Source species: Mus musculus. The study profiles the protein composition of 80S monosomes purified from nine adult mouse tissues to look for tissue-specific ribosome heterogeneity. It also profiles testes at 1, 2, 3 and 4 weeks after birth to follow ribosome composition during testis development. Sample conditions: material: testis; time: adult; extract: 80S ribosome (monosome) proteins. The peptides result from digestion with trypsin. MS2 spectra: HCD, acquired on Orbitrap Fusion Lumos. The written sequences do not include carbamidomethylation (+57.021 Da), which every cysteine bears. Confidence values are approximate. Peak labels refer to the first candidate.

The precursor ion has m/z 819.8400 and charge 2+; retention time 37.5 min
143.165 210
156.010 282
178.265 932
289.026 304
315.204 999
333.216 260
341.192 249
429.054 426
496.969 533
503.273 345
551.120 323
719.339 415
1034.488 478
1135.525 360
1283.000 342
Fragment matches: 315.204 y3, 1034.488 y10, 719.339 y7, 1135.525 y11, 503.273 y5
Assignment: DSEGDTDSISEGMPAK
Confidence: 90%
Mods: none
Chemical formula: C64H103N17O31S
Theoretical neutral mass: 1637.6727 Da
Matched intensity: 40%
Order not shown by the fragments: D1-D5, D7-I9, S10-E11, G12-M13, P14-K16